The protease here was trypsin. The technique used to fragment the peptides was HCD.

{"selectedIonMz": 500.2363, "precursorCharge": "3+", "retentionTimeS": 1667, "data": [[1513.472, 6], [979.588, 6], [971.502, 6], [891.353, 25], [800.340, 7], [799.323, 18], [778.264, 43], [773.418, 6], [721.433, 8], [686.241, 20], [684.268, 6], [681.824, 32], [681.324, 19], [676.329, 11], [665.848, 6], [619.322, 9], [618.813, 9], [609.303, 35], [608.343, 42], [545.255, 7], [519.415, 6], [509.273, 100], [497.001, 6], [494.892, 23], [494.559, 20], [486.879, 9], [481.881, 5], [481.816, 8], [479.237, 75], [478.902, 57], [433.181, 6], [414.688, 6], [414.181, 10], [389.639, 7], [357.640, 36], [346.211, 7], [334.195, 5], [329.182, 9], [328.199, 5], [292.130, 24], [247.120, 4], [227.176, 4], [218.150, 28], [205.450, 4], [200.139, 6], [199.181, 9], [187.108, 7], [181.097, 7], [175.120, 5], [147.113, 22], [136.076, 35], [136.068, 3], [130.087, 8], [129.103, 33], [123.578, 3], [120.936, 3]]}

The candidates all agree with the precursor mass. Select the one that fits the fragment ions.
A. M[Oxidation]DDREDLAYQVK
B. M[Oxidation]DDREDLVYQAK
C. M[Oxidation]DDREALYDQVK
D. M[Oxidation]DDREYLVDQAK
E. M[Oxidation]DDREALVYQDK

Option B: M[Oxidation]DDREDLVYQAK.

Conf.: 99%
Labelled peaks: 147.113 y1, 218.150 y2, 346.211 y3, 509.273 y4, 608.343 y5, 721.433 y6, 618.813 y10++, 676.329 y11++, 778.264 b6, 389.639 b6++, 891.353 b7, 129.103 y1-H2O, 130.087 y1-NH3, 200.139 y2-H2O, 328.199 y3-H2O, 329.182 y3-NH3, 478.902 parent-CH4SO+++, 494.559 parent-NH3+++, 292.130 internal YQ, 136.076 immonium Y, 479.237 parent-CH4SO+++ M+1, 494.892 parent-NH3+++ M+1